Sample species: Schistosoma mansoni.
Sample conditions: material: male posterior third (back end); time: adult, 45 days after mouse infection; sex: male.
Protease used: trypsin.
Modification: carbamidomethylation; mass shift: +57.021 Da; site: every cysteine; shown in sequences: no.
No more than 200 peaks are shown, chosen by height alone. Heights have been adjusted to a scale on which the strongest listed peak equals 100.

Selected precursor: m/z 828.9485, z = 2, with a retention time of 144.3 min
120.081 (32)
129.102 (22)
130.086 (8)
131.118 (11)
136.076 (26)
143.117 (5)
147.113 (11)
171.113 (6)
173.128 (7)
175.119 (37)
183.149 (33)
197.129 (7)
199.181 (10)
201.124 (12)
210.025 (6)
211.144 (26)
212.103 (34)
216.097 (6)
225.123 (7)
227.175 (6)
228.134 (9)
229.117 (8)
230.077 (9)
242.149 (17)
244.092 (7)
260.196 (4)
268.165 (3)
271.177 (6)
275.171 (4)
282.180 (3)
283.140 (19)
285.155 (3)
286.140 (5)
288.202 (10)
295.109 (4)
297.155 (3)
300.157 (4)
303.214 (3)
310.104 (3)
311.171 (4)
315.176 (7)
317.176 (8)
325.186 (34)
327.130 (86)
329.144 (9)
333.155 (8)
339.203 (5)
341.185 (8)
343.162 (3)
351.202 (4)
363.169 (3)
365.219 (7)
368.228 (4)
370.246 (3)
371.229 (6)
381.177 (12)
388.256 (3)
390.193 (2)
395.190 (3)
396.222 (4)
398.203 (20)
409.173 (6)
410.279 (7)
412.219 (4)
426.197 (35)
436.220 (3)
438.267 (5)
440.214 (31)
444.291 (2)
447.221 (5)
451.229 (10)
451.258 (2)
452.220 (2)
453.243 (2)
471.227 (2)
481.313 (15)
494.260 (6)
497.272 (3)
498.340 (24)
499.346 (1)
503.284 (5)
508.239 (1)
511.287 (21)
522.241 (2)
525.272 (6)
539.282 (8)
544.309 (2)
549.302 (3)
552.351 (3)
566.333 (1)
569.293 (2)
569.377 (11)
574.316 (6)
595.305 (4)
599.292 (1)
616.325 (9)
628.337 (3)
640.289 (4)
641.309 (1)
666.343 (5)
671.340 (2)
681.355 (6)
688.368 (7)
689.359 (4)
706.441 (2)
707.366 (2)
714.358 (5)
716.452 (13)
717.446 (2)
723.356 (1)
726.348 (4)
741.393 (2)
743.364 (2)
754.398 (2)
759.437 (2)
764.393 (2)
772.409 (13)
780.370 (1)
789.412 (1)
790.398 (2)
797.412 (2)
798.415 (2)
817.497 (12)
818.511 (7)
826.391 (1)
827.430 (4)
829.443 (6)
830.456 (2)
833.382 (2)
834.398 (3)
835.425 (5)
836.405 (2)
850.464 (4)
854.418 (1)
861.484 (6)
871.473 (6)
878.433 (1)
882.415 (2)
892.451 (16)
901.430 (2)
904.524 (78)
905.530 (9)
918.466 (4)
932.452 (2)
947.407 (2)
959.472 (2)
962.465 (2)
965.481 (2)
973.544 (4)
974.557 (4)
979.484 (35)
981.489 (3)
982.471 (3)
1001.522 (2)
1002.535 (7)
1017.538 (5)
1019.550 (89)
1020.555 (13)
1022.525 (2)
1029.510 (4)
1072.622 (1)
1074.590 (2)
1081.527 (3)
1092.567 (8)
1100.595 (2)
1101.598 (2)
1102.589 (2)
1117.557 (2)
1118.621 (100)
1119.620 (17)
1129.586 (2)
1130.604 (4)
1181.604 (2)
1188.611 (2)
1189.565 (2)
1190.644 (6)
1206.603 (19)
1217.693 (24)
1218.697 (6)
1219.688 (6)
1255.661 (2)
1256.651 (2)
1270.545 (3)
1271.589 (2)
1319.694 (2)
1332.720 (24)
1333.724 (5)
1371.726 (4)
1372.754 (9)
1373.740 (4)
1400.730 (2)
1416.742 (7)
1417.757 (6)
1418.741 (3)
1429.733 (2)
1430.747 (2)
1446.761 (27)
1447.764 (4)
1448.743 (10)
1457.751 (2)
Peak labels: 175.119: y1 +R, 288.202: y2 +I, 498.340: y4 +PI, 569.377: y5 +A, 716.452: y6 +F, 817.497: y7 +T, 904.524: y8 +S, 1019.550: y9 +D, 1118.621: y10 +V, 1217.693: y11 +V, 1332.720: y12 +D, 1446.761: y13 +N, 772.409: y14++ +P, 211.144: b2 +LP, 325.186: b3 +N, 440.214: b4 +D, 539.282: b5 +V, 271.177: y2-NH3, 481.313: y4-NH3, 552.351: y5-NH3, 1002.535: y9-NH3, 1429.733: y13-NH3, 183.149: a2, 412.219: a4, 511.287: a5, 199.181: int II-CO, 212.103: int PN, 227.175: int II, 230.077: int ND, 282.180: int API, 327.130: int PND, 329.144: int NDV, 426.197: int PNDV, 640.289: int PNDVVD, 120.081: F immonium, 499.346: y4 iso1, 905.530: y8 iso1, 1020.555: y9 iso1, 1119.620: y10 iso1, 1218.697: y11 iso1, 1333.724: y12 iso1, 1430.747: y13-NH3 iso1, 1447.764: y13 iso1
Assignment: LPNDVVDSTFAPIIR
Confidence in the match: very strong
Modifications: none
Error: -3.5 ppm
Intensity explained: 55%
Bonds covered: 13 of 14
Source protein: Serine/threonine-protein phosphatase 4 regulatory subunit 4-like (A0A5K4F325)
Location: 135-149
Species: Schistosoma mansoni
Measured neutral mass: 1655.882 Da